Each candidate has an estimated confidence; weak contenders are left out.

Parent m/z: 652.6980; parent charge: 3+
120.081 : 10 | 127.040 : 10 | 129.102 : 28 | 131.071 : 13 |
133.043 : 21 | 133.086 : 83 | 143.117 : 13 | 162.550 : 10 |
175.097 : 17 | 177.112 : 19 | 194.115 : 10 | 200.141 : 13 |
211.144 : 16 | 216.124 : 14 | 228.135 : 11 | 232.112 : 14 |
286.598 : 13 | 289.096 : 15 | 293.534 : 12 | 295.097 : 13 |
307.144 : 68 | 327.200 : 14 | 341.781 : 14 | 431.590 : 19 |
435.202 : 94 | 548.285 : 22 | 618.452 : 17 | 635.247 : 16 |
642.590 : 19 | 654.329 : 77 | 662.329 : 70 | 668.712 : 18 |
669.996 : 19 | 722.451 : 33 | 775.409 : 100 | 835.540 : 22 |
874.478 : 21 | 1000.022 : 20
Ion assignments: [(129.102, "y1-18"), (133.043, "imm. C(cam)"), (200.141, "b2"), (211.144, "int. PI"), (228.135, "int. LN"), (289.096, "int. GAC[+57.0215]"), (307.144, "y2"), (327.200, "int. VLN"), (435.202, "y4"), (548.285, "y5"), (662.329, "y6"), (722.451, "b7"), (775.409, "y7"), (835.540, "b8"), (874.478, "y8")]
Suggested sequence: AKLQPIALSC[+57.0215]VLNIGAC[+57.0215]K, 0.99
Modifications: carbamidomethylation on C10 and carbamidomethylation on C17 | Formula: C85H150N24O24S2 | Calculated monoisotopic mass: 1955.0696 Da | Intensity explained: 54% | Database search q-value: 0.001

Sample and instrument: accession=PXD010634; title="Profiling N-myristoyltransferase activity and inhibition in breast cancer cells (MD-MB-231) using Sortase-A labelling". Taxonomy: Homo sapiens. Digestion: trypsin. The mass spectrometer used was Q Exactive, with HCD as the fragmentation method.